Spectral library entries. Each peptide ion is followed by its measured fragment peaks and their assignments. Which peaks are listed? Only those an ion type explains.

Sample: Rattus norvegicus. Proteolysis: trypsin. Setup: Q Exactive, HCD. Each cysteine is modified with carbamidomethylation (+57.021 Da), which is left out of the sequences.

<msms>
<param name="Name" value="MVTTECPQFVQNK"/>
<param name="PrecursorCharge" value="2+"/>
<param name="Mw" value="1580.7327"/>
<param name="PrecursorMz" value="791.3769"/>
<peakList>
<ion m_z="147.113" intensity="14" ann="y1"/>
<ion m_z="173.128" intensity="5" ann="int(VT-CO)"/>
<ion m_z="185.092" intensity="18" ann="int(TT-H2O)"/>
<ion m_z="201.124" intensity="7" ann="int(VT)"/>
<ion m_z="203.103" intensity="11" ann="int(TT)"/>
<ion m_z="203.121" intensity="100" ann="a2"/>
<ion m_z="226.119" intensity="15" ann="int(PQ)"/>
<ion m_z="228.135" intensity="7" ann="int(VQ)"/>
<ion m_z="231.117" intensity="46" ann="b2"/>
<ion m_z="261.155" intensity="23" ann="y2"/>
<ion m_z="290.082" intensity="5" ann="int(EC)"/>
<ion m_z="332.162" intensity="13" ann="b3"/>
<ion m_z="371.204" intensity="12" ann="y3-H2O"/>
<ion m_z="372.188" intensity="17" ann="y3-NH3"/>
<ion m_z="389.213" intensity="17" ann="y3"/>
<ion m_z="415.200" intensity="7" ann="b4-H2O"/>
<ion m_z="472.259" intensity="7" ann="int(PQFV)"/>
<ion m_z="488.283" intensity="17" ann="y4"/>
<ion m_z="492.173" intensity="6" ann="int(TTEC)"/>
<ion m_z="510.750" intensity="5" ann="y8++"/>
<ion m_z="533.219" intensity="5" ann="int(CPQF)"/>
<ion m_z="544.243" intensity="5" ann="b5-H2O"/>
<ion m_z="635.352" intensity="13" ann="y5"/>
<ion m_z="843.436" intensity="6" ann="y7-NH3"/>
<ion m_z="860.462" intensity="66" ann="y7"/>
<ion m_z="1003.466" intensity="9" ann="y8-NH3"/>
<ion m_z="1020.490" intensity="38" ann="y8"/>
<ion m_z="1149.539" intensity="22" ann="y9"/>
<ion m_z="1250.574" intensity="15" ann="y10"/>
<ion m_z="1351.629" intensity="31" ann="y11"/>
</peakList>
</msms>
Assignment confidence: 99%

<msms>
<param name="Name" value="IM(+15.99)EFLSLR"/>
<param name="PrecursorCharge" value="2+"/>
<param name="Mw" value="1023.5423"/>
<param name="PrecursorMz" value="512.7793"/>
<peakList>
<ion m_z="158.092" intensity="6" ann="y1-NH3"/>
<ion m_z="173.128" intensity="14" ann="int(LS-CO)"/>
<ion m_z="175.119" intensity="38" ann="y1"/>
<ion m_z="183.114" intensity="4" ann="int(LS-H2O)"/>
<ion m_z="197.128" intensity="25" ann="b2-CH4SO"/>
<ion m_z="201.123" intensity="11" ann="int(LS)"/>
<ion m_z="249.090" intensity="5" ann="int(M(+15.99)E-CO)"/>
<ion m_z="261.126" intensity="24" ann="b2"/>
<ion m_z="271.176" intensity="4" ann="y2-NH3"/>
<ion m_z="277.085" intensity="8" ann="int(M(+15.99)E)"/>
<ion m_z="288.204" intensity="5" ann="y2"/>
<ion m_z="326.170" intensity="6" ann="b3-CH4SO"/>
<ion m_z="358.209" intensity="5" ann="y3-NH3"/>
<ion m_z="375.234" intensity="22" ann="y3"/>
<ion m_z="390.166" intensity="5" ann="b3"/>
<ion m_z="424.152" intensity="7" ann="int(M(+15.99)EF)"/>
<ion m_z="480.776" intensity="9" ann="prec-CH4SO++"/>
<ion m_z="488.318" intensity="23" ann="y4"/>
<ion m_z="635.386" intensity="37" ann="y5"/>
<ion m_z="746.418" intensity="9" ann="y6-H2O"/>
<ion m_z="764.429" intensity="100" ann="y6"/>
<ion m_z="847.470" intensity="31" ann="y7-CH4SO"/>
<ion m_z="911.465" intensity="28" ann="y7"/>
</peakList>
</msms>
Assignment confidence: 99%

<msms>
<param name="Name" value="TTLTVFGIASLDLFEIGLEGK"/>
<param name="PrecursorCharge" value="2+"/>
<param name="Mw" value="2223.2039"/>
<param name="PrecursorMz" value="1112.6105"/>
<peakList>
<ion m_z="185.092" intensity="44" ann="b2-H2O"/>
<ion m_z="201.124" intensity="36" ann="int(TV)"/>
<ion m_z="203.103" intensity="36" ann="b2"/>
<ion m_z="204.133" intensity="40" ann="y2"/>
<ion m_z="215.139" intensity="40" ann="int(TL)"/>
<ion m_z="298.178" intensity="60" ann="b3-H2O"/>
<ion m_z="333.179" intensity="39" ann="y3"/>
<ion m_z="399.222" intensity="100" ann="b4-H2O"/>
<ion m_z="417.234" intensity="58" ann="b4"/>
<ion m_z="498.291" intensity="65" ann="b5-H2O"/>
<ion m_z="503.279" intensity="72" ann="y5"/>
<ion m_z="616.361" intensity="49" ann="y6"/>
<ion m_z="745.409" intensity="45" ann="y7"/>
<ion m_z="892.476" intensity="59" ann="y8"/>
<ion m_z="1120.570" intensity="48" ann="y10"/>
<ion m_z="1320.693" intensity="65" ann="y12"/>
<ion m_z="1391.732" intensity="100" ann="y13"/>
<ion m_z="1561.837" intensity="69" ann="y15"/>
<ion m_z="1708.906" intensity="76" ann="y16"/>
</peakList>
</msms>
Assignment confidence: 99%

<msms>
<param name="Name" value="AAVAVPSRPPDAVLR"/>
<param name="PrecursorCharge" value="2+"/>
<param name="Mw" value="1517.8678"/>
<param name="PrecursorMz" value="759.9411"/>
<peakList>
<ion m_z="158.092" intensity="11" ann="y1-NH3"/>
<ion m_z="175.119" intensity="86" ann="y1"/>
<ion m_z="242.150" intensity="40" ann="b3"/>
<ion m_z="285.193" intensity="8" ann="a4"/>
<ion m_z="288.204" intensity="9" ann="y2"/>
<ion m_z="313.187" intensity="65" ann="b4"/>
<ion m_z="412.258" intensity="11" ann="b5"/>
<ion m_z="458.308" intensity="100" ann="y4"/>
<ion m_z="545.808" intensity="9" ann="y10-NH3++"/>
<ion m_z="752.437" intensity="19" ann="b8"/>
<ion m_z="767.444" intensity="30" ann="y7"/>
<ion m_z="1061.575" intensity="92" ann="b11"/>
<ion m_z="1090.608" intensity="67" ann="y10-NH3"/>
<ion m_z="1107.625" intensity="10" ann="y10"/>
<ion m_z="1316.773" intensity="11" ann="a14"/>
<ion m_z="1344.763" intensity="21" ann="b14"/>
</peakList>
</msms>
Assignment confidence: 99%

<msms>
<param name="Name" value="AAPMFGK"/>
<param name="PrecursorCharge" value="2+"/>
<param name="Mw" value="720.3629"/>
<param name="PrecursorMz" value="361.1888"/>
<peakList>
<ion m_z="143.081" intensity="44" ann="b2"/>
<ion m_z="147.113" intensity="32" ann="y1"/>
<ion m_z="186.124" intensity="12" ann="y2-H2O"/>
<ion m_z="201.106" intensity="67" ann="int(PM-CO)"/>
<ion m_z="204.135" intensity="60" ann="y2"/>
<ion m_z="229.100" intensity="58" ann="int(PM)"/>
<ion m_z="240.136" intensity="5" ann="b3"/>
<ion m_z="290.152" intensity="20" ann="y5++"/>
<ion m_z="336.137" intensity="6" ann="int(MFG)"/>
<ion m_z="351.202" intensity="100" ann="y3"/>
<ion m_z="376.169" intensity="18" ann="int(PMF)"/>
<ion m_z="482.242" intensity="68" ann="y4"/>
<ion m_z="579.295" intensity="65" ann="y5"/>
</peakList>
</msms>
Assignment confidence: 99%

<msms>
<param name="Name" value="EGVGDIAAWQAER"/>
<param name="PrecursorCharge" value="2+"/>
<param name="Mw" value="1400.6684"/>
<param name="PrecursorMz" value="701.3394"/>
<peakList>
<ion m_z="159.077" intensity="8" ann="a2"/>
<ion m_z="159.091" intensity="9" ann="imm. W"/>
<ion m_z="169.061" intensity="14" ann="b2-H2O"/>
<ion m_z="175.119" intensity="56" ann="y1"/>
<ion m_z="187.072" intensity="35" ann="b2"/>
<ion m_z="201.124" intensity="44" ann="int(DI-CO)"/>
<ion m_z="229.118" intensity="12" ann="int(DI)"/>
<ion m_z="258.146" intensity="12" ann="a3"/>
<ion m_z="268.130" intensity="29" ann="b3-H2O"/>
<ion m_z="272.125" intensity="15" ann="int(VGD)"/>
<ion m_z="286.142" intensity="10" ann="b3"/>
<ion m_z="304.162" intensity="19" ann="y2"/>
<ion m_z="325.150" intensity="14" ann="b4-H2O"/>
<ion m_z="440.177" intensity="41" ann="b5-H2O"/>
<ion m_z="503.255" intensity="17" ann="y4"/>
<ion m_z="553.263" intensity="9" ann="b6-H2O"/>
<ion m_z="689.336" intensity="40" ann="y5"/>
<ion m_z="760.374" intensity="54" ann="y6"/>
<ion m_z="831.409" intensity="100" ann="y7"/>
<ion m_z="944.497" intensity="34" ann="y8"/>
<ion m_z="1059.518" intensity="19" ann="y9"/>
<ion m_z="1116.543" intensity="59" ann="y10"/>
</peakList>
</msms>
Assignment confidence: 99%